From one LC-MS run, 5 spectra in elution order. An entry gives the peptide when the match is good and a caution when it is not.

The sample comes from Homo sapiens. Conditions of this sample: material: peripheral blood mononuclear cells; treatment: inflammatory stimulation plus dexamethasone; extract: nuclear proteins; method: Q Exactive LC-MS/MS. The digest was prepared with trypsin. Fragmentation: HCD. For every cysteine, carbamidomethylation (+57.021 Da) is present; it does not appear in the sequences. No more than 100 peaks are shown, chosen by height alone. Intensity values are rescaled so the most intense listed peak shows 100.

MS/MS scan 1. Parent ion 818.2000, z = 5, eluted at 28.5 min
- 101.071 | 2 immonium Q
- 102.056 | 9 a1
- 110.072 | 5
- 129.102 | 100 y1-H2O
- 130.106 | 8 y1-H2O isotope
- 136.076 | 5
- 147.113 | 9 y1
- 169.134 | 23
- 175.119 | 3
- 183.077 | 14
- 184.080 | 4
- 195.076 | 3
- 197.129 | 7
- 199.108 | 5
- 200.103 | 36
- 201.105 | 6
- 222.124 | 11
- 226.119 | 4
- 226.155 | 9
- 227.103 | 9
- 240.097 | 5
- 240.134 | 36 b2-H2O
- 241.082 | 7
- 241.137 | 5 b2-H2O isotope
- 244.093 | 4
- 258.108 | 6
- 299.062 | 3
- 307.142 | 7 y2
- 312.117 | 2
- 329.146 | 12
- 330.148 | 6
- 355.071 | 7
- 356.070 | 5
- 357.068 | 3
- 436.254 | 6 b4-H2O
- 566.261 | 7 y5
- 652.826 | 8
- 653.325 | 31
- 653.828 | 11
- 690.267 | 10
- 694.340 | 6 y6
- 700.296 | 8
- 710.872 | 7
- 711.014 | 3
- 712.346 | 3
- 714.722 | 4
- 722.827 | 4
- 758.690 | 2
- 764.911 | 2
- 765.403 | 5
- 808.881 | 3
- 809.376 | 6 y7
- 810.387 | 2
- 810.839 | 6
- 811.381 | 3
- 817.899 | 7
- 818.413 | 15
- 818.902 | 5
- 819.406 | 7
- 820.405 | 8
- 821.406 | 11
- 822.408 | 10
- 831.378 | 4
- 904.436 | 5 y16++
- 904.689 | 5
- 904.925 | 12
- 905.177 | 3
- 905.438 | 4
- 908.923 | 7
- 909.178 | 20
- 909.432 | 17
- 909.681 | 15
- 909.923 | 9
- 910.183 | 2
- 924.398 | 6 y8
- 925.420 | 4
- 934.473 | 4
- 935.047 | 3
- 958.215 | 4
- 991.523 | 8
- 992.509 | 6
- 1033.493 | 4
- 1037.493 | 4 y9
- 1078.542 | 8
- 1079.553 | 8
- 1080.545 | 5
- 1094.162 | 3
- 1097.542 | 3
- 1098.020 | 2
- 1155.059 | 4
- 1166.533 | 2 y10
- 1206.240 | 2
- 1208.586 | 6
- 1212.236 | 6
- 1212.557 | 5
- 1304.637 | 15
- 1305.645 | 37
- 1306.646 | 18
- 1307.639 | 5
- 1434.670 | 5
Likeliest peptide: EKPVPKQNENEEENLDKEQTGNLKQELDDKSATCK at M+1 (prob. 55%); or EKPVPKQNENEEENLDKEQTGN(deam)LKQELDDKSATCK (prob. 15%); or EKPVPKQNENEEENLDKEQ(deam)TGNLKQELDDKSATCK (prob. 10%); or EKPVPKQNENEEENLDKEQTGNLKQ(deam)ELDDKSATCK (prob. 5%); or other (prob. 15%)
Observed mass: 4085.964 Da (M+1 peak)

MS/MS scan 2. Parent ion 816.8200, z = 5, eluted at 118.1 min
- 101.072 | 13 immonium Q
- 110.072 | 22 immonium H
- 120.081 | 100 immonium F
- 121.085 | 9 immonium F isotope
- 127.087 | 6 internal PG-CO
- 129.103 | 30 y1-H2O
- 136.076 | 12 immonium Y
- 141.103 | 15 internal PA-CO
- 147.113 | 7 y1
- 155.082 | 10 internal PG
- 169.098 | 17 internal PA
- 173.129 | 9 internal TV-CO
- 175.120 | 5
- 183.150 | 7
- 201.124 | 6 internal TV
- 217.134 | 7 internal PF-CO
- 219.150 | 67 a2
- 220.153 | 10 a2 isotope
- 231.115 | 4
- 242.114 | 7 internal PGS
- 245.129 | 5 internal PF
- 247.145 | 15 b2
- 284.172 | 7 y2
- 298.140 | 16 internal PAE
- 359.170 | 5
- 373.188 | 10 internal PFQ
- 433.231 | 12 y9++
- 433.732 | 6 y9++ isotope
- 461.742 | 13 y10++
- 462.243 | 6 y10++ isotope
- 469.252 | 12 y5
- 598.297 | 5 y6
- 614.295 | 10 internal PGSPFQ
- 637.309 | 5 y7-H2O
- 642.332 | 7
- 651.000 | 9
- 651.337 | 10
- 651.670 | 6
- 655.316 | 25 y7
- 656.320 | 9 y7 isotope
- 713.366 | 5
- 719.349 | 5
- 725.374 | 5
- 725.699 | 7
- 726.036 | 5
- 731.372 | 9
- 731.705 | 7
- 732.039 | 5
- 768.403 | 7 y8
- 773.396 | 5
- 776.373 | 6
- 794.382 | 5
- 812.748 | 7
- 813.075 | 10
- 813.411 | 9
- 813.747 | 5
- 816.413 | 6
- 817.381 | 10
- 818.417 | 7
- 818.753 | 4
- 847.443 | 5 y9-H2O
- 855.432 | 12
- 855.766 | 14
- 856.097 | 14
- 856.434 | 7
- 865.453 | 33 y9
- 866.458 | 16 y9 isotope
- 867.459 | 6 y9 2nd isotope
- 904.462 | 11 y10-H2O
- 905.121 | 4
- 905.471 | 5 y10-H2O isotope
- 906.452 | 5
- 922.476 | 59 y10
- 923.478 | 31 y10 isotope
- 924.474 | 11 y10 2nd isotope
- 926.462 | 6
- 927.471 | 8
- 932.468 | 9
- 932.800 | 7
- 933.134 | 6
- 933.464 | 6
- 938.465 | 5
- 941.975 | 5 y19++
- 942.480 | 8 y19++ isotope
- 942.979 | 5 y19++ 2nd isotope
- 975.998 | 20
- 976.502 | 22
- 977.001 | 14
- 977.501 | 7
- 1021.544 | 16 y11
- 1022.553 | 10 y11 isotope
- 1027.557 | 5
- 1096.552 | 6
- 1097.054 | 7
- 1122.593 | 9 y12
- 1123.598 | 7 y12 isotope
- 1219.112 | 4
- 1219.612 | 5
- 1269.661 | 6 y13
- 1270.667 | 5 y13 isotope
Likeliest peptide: FVPAEMGTHTVSVKYKGQHVPGSPFQFTVGPLGEGGAHK at M+1 (prob. 90%)
Calculated monoisotopic mass: 4078.0523 Da; Matched intensity: 67%; Observed mass: 4079.064 Da (M+1 peak)

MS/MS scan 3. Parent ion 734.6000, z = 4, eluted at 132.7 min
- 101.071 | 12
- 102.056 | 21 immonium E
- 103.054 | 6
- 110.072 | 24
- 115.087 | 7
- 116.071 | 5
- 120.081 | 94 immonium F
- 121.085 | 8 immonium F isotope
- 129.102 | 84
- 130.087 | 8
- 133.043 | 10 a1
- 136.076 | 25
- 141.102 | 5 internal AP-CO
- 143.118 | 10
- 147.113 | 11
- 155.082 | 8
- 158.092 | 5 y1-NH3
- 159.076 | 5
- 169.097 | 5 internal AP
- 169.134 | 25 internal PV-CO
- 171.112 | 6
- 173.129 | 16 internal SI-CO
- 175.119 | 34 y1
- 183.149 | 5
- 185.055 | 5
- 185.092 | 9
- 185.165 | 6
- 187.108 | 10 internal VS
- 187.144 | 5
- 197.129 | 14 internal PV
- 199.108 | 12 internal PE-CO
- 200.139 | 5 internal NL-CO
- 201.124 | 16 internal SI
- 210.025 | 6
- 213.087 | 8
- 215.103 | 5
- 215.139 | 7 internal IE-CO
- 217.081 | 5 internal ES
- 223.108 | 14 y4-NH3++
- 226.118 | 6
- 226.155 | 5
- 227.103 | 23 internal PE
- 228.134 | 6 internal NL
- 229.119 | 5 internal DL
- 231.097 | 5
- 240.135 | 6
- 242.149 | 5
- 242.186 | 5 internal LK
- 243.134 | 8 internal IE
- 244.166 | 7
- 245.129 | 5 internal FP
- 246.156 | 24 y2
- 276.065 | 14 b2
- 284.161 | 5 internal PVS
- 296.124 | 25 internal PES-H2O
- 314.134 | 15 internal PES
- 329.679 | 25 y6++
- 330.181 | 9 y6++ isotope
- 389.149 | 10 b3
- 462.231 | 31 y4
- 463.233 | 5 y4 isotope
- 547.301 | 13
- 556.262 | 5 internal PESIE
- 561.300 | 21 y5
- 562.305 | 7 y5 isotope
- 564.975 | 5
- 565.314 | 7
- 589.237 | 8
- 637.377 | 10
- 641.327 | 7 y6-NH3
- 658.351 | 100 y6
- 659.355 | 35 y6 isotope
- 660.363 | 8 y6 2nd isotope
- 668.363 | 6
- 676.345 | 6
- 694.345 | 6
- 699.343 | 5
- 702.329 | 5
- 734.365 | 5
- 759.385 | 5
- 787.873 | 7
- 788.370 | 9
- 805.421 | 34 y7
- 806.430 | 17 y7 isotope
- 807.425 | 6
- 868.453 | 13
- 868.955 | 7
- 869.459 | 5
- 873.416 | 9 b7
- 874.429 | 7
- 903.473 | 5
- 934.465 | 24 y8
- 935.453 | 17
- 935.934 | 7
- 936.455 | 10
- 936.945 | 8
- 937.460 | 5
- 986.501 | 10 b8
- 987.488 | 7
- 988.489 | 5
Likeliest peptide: CDLKENLLKDN(deam)CAPESIEFPVSEAR (prob. 90%)
Calculated monoisotopic mass: 2934.3739 Da; Matched intensity: 62%; Observed mass: 2934.371 Da

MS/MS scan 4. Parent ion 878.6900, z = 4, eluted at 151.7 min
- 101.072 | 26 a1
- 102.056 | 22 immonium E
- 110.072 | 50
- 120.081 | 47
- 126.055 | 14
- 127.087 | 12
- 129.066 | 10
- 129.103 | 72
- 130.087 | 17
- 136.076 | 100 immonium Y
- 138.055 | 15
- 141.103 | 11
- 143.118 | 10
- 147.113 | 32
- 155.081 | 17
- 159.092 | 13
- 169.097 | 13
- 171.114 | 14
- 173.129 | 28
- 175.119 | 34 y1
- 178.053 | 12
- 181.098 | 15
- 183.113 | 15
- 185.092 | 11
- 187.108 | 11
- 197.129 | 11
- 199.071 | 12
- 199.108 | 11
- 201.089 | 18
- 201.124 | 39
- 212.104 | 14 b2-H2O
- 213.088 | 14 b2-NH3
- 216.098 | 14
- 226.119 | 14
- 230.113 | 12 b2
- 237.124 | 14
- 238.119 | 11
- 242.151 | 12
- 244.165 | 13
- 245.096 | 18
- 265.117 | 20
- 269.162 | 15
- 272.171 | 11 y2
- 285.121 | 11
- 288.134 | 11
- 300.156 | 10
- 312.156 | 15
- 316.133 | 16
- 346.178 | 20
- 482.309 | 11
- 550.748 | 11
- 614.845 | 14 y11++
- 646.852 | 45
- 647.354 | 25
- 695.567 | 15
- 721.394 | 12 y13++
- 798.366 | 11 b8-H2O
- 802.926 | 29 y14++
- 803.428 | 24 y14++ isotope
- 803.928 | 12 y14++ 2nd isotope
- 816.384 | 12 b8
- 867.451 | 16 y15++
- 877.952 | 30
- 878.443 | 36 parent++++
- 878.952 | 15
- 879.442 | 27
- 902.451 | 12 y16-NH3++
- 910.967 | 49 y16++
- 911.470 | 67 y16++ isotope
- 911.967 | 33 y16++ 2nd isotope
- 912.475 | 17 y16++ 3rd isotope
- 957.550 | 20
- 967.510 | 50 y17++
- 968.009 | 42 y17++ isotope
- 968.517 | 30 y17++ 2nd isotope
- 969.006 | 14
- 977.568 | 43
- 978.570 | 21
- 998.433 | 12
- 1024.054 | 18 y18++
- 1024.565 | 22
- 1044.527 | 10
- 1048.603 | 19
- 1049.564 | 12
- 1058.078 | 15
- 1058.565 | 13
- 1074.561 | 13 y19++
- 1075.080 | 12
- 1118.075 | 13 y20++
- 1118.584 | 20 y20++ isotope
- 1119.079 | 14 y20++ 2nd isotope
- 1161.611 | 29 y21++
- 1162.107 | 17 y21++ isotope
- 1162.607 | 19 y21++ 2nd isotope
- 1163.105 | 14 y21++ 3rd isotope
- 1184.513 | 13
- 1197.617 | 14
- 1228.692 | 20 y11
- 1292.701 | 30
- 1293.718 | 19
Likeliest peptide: QTAEESGITNSASSTLLSEYNVTNNSVALRTPR at M+1 (prob. 90%)
Calculated monoisotopic mass: 3509.7234 Da; Matched intensity: 42%; Observed mass: 3510.731 Da (M+1 peak)

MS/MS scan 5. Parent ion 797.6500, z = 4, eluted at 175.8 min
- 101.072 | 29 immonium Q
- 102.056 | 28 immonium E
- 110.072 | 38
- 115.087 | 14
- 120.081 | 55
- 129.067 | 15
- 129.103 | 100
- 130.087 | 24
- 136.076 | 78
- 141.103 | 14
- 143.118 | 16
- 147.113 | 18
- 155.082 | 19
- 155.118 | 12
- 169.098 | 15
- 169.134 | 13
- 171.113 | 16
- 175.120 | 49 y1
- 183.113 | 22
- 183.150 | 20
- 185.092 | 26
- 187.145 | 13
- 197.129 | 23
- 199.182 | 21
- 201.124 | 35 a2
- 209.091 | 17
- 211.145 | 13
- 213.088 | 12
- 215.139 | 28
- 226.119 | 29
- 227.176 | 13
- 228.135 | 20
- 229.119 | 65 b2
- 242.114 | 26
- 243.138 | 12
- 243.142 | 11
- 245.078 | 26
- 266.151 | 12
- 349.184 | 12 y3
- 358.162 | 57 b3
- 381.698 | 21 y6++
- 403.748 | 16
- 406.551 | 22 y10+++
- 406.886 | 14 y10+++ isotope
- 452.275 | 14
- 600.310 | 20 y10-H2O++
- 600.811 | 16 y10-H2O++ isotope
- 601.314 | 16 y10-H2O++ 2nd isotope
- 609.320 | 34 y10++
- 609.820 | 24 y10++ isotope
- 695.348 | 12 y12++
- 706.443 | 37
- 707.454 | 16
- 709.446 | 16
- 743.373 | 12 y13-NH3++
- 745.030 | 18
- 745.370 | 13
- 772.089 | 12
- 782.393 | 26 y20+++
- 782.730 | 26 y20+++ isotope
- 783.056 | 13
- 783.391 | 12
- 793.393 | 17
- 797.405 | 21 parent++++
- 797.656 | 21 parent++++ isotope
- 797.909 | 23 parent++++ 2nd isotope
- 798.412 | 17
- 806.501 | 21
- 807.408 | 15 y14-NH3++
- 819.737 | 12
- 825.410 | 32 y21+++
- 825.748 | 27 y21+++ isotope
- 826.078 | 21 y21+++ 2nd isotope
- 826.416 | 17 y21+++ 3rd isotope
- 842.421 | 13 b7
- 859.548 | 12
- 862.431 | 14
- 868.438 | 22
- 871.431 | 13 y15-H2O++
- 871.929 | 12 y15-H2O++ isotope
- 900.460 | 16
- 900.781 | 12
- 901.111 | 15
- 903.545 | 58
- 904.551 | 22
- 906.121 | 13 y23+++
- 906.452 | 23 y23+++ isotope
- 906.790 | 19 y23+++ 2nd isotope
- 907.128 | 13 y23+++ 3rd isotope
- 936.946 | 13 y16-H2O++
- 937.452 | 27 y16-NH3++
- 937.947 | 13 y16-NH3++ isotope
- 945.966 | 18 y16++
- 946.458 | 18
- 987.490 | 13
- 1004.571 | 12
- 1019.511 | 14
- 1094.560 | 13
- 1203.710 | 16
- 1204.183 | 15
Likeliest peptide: IDEINKELNQVMEQLGDARIDRQESSR at M+1 (prob. 60%); or IDEINKELN(deam)QVMEQLGDARIDRQESSR (prob. 10%); or IDEINKELNQ(deam)VMEQLGDARIDRQESSR (prob. 5%); or IDEINKELNQVMEQ(deam)LGDARIDRQESSR (prob. 5%); or other (prob. 20%)
Observed mass: 3186.571 Da (M+1 peak)